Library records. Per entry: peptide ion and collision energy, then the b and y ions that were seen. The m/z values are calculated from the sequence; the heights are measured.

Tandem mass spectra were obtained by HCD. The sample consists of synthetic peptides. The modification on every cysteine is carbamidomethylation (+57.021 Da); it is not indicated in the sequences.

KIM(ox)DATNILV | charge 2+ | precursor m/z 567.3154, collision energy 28
118.086	14	y1
231.170	31	y2
395.692	4	b7++
452.234	11	b8++
504.249	4	b4
508.776	12	b9++
575.286	5	b5
676.333	6	b6
790.376	87	b7
903.460	100	b8
1016.544	17	b9

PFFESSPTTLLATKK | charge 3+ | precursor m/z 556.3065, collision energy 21
147.113	5	y1
245.128	38	b2
280.692	1	y5++
337.234	3	y6++
376.255	2	y3
387.758	4	y7++
392.197	5	b3
447.293	12	y4
486.808	12	y9++
521.239	6	b4
560.377	18	y5
573.840	12	y11++
608.271	2	b5
638.361	14	y12++
673.461	5	y6
695.304	4	b6
711.896	100	y13++
774.508	7	y7
785.430	26	y14++
875.556	2	y8
972.609	2	y9
994.452	2	b9
1107.536	1	b10

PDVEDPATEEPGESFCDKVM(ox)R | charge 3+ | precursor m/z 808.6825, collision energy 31
175.119	10	y1
213.087	100	b2
275.163	5	y4++
312.155	42	b3
322.154	7	y2
412.691	4	y6++
421.223	6	y3
441.198	31	b4
486.225	3	y7++
529.742	8	y8++
549.318	15	y4
556.225	68	b5
594.263	3	y9++
622.774	4	y10++
653.278	3	b6
664.345	4	y5
671.300	55	y11++
724.315	8	b7
735.821	5	y12++
824.375	11	y6
825.362	10	b8
850.866	11	y14++
886.385	6	y15++
934.911	56	y16++
954.405	7	b9
971.444	11	y7
992.425	9	y17++
1056.946	8	y18++
1058.476	17	y8
1083.448	10	b10
1106.480	4	y19++
1187.518	4	y9
1244.540	7	y10
1341.593	40	y11
1470.635	6	y12

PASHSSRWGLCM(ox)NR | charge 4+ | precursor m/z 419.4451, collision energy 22
169.097	5	b2
175.119	8	y1
197.098	38	b4++
218.602	1	y3++
240.614	9	b5++
241.789	2	b7+++
284.130	1	b6++
289.162	15	y2
298.618	15	y4++
322.823	8	b9+++
355.160	2	y5++
360.518	20	b10+++
362.180	3	b7++
393.188	11	b4
399.187	61	y9+++
413.861	19	b11+++
428.198	9	y10+++
436.197	33	y3
473.884	15	y11+++
483.731	36	b9++
502.894	23	y12+++
526.573	100	y13+++
540.273	38	b10++
554.761	6	y8++
596.228	26	y4
598.277	23	y9++
620.288	8	b11++
641.793	64	y10++
693.806	2	b12++
710.322	3	y11++

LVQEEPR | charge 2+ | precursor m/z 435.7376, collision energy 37
175.119	17	y1
213.160	8	b2
272.172	100	y2
329.661	1	y5++
341.218	1	b3
401.214	12	y3
530.257	23	y4
658.315	63	y5
757.384	13	y6

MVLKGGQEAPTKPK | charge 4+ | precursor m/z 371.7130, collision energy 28
122.586	1	y2++
147.113	4	y1
231.116	9	b2
244.166	33	y2
285.684	38	y5++
293.673	2	b6++
321.203	6	y6++
344.200	1	b3
357.702	2	b7++
372.261	11	y3
380.884	1	y11+++
385.724	1	y7++
418.579	5	y12+++
422.223	1	b8++
449.753	1	y8++
451.601	3	y13+++
457.742	1	b9++
473.308	13	y4
478.264	1	y9++
506.775	10	y10++
570.361	100	y5
570.822	20	y11++
586.338	1	b6
627.364	12	y12++
641.398	10	y6
714.397	3	b7
770.441	3	y7
843.439	1	b8
898.499	1	y8
914.476	1	b9
955.521	1	y9
1012.542	2	y10

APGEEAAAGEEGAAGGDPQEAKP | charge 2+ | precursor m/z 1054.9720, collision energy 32
116.071	2	y1
169.097	7	b2
226.119	38	b3
244.166	20	y2
315.203	10	y3
355.161	64	b4
444.245	5	y4
484.204	42	b5
555.241	41	b6
572.304	5	y5
626.278	49	b7
669.357	100	y6
697.315	35	b8
754.337	10	b9
883.379	13	b10
898.427	20	y9
969.464	14	y10
1012.422	16	b11
1019.453	4	y22++
1040.501	5	y11
1069.443	10	b12
1097.522	17	y12
1140.480	17	b13
1211.517	13	b14
1226.565	11	y13
1325.560	4	b16
1355.607	4	y14
1412.629	26	y15
1440.587	35	b17
1483.666	18	y16
1554.703	12	y17
1625.740	6	y18

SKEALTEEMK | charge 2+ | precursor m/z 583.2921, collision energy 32
147.113	23	y1
216.134	42	b2
278.153	17	y2
345.177	18	b3
407.196	4	y3
416.214	3	b4
536.238	10	y4
539.776	12	y9++
637.286	26	y5
750.370	25	y6
821.407	48	y7
888.431	5	b8
950.450	100	y8

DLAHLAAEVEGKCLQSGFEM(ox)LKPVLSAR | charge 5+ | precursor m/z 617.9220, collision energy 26
175.119	4	y1
219.111	1	b4++
229.118	16	b2
300.155	2	b3
311.171	4	b6++
321.700	7	y6++
333.188	5	y3
346.690	11	b7++
385.748	3	y7++
411.211	24	b8++
412.219	2	b12+++
436.244	2	y11+++
437.214	9	b4
446.272	4	y4
460.745	10	b9++
484.262	3	y13+++
515.807	7	y9++
525.267	5	b10++
550.298	15	b5
574.954	2	b16+++
580.329	13	y10++
617.825	31	b12++
617.987	23	y16+++
621.336	30	b6
642.393	30	y6
653.863	12	y11++
660.685	5	y17+++
679.692	77	y18+++
682.374	30	y12++
692.373	44	b7
697.840	18	b13++
722.706	100	y19+++
725.890	99	y13++
754.382	14	b14++
755.729	46	y20+++
770.488	3	y7
789.919	14	y14++
798.743	7	y21+++
815.403	3	b22+++
818.412	4	b15++
821.415	88	b8
822.422	44	y22+++
846.461	7	y15++
883.796	2	y24+++
890.438	2	b17++
920.484	16	b9
926.476	8	y16++
1049.526	2	b10